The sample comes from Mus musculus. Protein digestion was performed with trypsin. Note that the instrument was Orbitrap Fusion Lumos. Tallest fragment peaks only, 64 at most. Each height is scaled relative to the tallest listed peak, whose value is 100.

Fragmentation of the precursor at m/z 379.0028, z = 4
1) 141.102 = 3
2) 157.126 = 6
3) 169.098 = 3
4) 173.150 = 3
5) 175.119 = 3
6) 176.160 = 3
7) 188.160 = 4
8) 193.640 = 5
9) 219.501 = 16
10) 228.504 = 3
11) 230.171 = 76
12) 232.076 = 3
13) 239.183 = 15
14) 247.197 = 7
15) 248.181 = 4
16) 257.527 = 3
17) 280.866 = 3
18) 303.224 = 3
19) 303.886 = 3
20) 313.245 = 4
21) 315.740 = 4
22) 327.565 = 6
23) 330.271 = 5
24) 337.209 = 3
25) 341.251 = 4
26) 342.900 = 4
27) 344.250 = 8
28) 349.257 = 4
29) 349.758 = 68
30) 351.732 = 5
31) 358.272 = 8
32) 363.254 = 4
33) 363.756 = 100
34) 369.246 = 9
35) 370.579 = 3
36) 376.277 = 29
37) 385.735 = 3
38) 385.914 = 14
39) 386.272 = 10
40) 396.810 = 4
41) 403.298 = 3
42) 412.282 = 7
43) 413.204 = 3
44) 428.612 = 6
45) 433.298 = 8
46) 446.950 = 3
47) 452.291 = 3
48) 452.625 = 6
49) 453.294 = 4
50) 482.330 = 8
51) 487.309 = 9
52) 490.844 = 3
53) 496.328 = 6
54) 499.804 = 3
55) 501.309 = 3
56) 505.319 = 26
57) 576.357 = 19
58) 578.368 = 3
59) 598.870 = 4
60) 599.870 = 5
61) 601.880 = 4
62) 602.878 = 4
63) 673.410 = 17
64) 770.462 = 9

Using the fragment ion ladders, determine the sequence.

The precursor, m/z 379.0028 with charge state 4+, has neutral mass 1511.982 Da.

We read the y series from the C-terminus, starting from water plus a proton (19.018):
y1 376.277: +357.259 = K(+229.16)
y2 505.319: +129.042 = E
y3 576.357: +71.038 = A
y4 673.410: +97.053 = P
y5 770.462: +97.052 = P
From the end of the y ladder to the whole peptide (MH+): 742.53 = a gap consistent with K(+229.16) + R, after taking off the terminal +229.16

From these steps alone: (742.53 Da)PPAEK(tmt).

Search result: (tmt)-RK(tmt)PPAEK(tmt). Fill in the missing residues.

Gap 742.53 -> (tmt)-RK(tmt) (742.522)
Calculated mass 1511.976 Da; observed 1511.982 Da.

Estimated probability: 99%
Ions assigned:
m/z 363.756: b2-NH3^2
m/z 230.171: tag ion
m/z 376.277: y1
m/z 505.319: y2
m/z 576.357: y3
m/z 673.410: y4
m/z 386.272: b1
m/z 487.309: y2-H2O
m/z 770.462: y5
m/z 412.282: b3-NH3^2
m/z 496.328: b5-NH3^2
m/z 193.640: b1^2
m/z 385.735: y5^2
m/z 337.209: y4^2
m/z 141.102: int. PA-CO
m/z 169.098: int. PA
m/z 280.866: b3^3